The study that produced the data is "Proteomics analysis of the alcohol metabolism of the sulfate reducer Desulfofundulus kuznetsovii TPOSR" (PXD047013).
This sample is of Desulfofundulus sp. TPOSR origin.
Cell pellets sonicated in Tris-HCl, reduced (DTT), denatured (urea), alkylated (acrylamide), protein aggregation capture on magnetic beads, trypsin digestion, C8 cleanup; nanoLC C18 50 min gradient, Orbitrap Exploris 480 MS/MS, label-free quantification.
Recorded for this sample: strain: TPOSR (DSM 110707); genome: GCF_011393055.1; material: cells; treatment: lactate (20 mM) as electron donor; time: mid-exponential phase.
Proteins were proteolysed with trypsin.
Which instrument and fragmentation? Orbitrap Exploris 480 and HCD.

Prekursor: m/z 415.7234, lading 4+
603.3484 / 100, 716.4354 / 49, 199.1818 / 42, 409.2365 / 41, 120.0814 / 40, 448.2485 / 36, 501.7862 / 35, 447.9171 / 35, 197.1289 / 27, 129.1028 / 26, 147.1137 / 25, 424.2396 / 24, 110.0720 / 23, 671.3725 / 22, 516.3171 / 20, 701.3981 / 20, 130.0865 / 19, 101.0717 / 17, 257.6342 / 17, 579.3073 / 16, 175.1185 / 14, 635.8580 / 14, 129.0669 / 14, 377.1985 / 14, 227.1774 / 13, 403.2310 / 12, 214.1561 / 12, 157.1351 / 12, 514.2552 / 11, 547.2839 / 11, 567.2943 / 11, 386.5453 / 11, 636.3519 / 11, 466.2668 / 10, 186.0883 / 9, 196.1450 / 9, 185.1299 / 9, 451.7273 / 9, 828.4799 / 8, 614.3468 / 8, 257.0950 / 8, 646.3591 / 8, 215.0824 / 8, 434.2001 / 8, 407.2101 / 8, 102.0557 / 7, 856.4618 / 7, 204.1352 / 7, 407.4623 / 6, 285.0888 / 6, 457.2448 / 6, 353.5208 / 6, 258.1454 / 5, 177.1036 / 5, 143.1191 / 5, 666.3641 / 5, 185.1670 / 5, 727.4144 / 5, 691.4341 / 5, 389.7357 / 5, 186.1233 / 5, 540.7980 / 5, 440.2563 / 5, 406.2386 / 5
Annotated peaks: 110.0720 -> immonium H, 120.0814 -> immonium F, 175.1185 -> y1, 257.6342 -> y4++, 353.5208 -> y9+++, 377.1985 -> y3, 386.5453 -> y10+++, 424.2396 -> y11+++, 447.9171 -> y12+++, 448.2485 -> y12+++ isotope, 451.7273 -> y8++, 514.2552 -> y4, 579.3073 -> y10++, 635.8580 -> y11++, 671.3725 -> y12++
Potential peptides:
  NGFALVRPPGHHAMR [0.99]
Mods: none
Calculated mass: 1658.8576 Da
Matched intensity: 29%
Order taken from the database: N1-F3, P8-H11, A13-M14